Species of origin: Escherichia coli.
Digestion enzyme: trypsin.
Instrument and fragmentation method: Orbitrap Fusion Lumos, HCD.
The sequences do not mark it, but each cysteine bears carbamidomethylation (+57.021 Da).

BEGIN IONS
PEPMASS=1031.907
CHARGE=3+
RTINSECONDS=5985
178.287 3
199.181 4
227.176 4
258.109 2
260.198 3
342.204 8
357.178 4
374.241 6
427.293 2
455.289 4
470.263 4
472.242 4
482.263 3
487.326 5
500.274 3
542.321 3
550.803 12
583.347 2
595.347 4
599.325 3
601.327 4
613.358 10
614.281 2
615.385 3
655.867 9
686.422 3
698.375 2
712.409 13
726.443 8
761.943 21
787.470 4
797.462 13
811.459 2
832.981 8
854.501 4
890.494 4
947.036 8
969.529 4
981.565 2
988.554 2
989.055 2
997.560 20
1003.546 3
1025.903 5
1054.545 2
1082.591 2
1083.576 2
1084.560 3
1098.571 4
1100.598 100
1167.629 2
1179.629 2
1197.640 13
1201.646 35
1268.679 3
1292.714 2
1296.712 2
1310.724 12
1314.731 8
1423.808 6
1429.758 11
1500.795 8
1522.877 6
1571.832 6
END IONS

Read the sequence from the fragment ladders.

At charge 3+, a precursor m/z of 1031.907 gives a neutral mass of 3092.699 Da.

y series | from C-terminus | start H2O + H+ (19.018):
y2 260.198: +241.180 = perhaps K + L/I (order unknown)
y3 374.241: +114.043 = N
y4 487.326: +113.085 = L/I
y5 615.385: +128.059 = Q
y6 686.422: +71.037 = A
y7 787.470: +101.048 = T
y9 1003.546: +216.076 = perhaps D + T, or E + S (order unknown)
y10 1100.598: +97.052 = P
y11 1201.646: +101.048 = T
y12 1314.731: +113.085 = L/I
y13 1429.758: +115.027 = D
y14 1500.795: +71.037 = A
y15 1571.832: +71.037 = A
Taking the last y ion from MH+ leaves 1521.87 = a gap, left open

Starting from a proton (1.007), the b series reads from the N-terminus:
b2 227.176: +226.169 = a gap consistent with L/I + L/I
b3 342.204: +115.028 = D
b4 455.289: +113.085 = L/I
b5 542.321: +87.032 = S
b6 613.358: +71.037 = A
b7 726.443: +113.085 = L/I
b8 854.501: +128.058 = Q
b9 969.529: +115.028 = D
b10 1098.571: +129.042 = E
b11 1197.640: +99.069 = V
b12 1310.724: +113.084 = L/I
b13 1423.808: +113.084 = L/I
b14 1522.877: +99.069 = V

Together the steps give [gap 226.169]DLSALQDEVLLVAADLTP[gap 216.076]TAQLN[gap 241.180], with each open stretch written as its mass. L is written for L/I.

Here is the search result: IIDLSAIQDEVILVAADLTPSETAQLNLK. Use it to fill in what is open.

226.169: II, 226.168 by calculation
216.076: SE, 216.075 by calculation
241.180: LK, 241.179 by calculation
Its calculated mass is 3092.686 Da, and the precursor gives 3092.699.

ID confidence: near certain, 99%
Annotation:
199.181,a2
227.176,b2
258.109,int. AAD
260.198,y2
342.204,b3
357.178,int. IQD
374.241,y3
427.293,a4
455.289,b4
487.326,y4
542.321,b5
550.803,y10++
595.347,b6-H2O
601.327,y11++
613.358,b6
614.281,int. PSETAQ
615.385,y5
686.422,y6
726.443,b7
787.470,y7
854.501,b8
969.529,b9
1003.546,y9
1025.903,precursor-H2O+++
1082.591,y10-H2O
1083.576,y10-NH3
1098.571,b10
1100.598,y10
1179.629,b11-H2O
1197.640,b11
1201.646,y11
1292.714,b12-H2O
1296.712,y12-H2O
1310.724,b12
1314.731,y12
1423.808,b13
1429.758,y13
1500.795,y14
1522.877,b14
1571.832,y15